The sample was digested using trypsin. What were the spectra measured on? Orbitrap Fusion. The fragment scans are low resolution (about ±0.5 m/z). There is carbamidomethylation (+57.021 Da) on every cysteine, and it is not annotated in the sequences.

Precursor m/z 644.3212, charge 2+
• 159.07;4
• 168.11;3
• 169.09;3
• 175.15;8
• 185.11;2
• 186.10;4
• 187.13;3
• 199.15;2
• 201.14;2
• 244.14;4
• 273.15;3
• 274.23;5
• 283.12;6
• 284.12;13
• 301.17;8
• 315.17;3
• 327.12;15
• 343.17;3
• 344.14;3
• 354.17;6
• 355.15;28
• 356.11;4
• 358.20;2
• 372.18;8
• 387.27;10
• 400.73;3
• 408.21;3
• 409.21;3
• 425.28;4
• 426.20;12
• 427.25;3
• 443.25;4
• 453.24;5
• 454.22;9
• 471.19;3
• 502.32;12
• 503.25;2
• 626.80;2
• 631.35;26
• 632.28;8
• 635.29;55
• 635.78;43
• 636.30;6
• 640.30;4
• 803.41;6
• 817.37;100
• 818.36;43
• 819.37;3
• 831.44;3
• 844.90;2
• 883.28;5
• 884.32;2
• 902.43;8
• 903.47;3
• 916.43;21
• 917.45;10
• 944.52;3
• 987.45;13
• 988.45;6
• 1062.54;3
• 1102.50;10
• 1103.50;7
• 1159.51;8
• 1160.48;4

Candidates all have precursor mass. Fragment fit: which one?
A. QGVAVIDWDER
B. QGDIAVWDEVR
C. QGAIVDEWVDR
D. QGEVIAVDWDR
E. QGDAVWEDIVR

E

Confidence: very strong, 99%
Assignments: 175.15 (y1), 274.23 (y2), 387.27 (y3), 502.32 (y4), 631.35 (y5), 817.37 (y6), 916.43 (y7), 987.45 (y8), 1102.50 (y9), 1159.51 (y10), 186.10 (b2), 301.17 (b3), 372.18 (b4), 471.19 (b5), 168.11 (b2-H2O), 169.09 (b2-NH3), 283.12 (b3-H2O), 284.12 (b3-NH3), 354.17 (b4-H2O), 355.15 (b4-NH3), 453.24 (b5-H2O), 454.22 (b5-NH3), 640.30 (b6-NH3), 883.28 (b8-H2O), 273.15 (a3), 443.25 (a5), 635.29 (p-H2O++), 159.07 (imm(W)), 356.11 (b4-NH3 M+1), 503.25 (y4 M+1), 632.28 (y5 M+1), 818.36 (y6 M+1), 917.45 (y7 M+1), 988.45 (y8 M+1), 1103.50 (y9 M+1), 1160.48 (y10 M+1)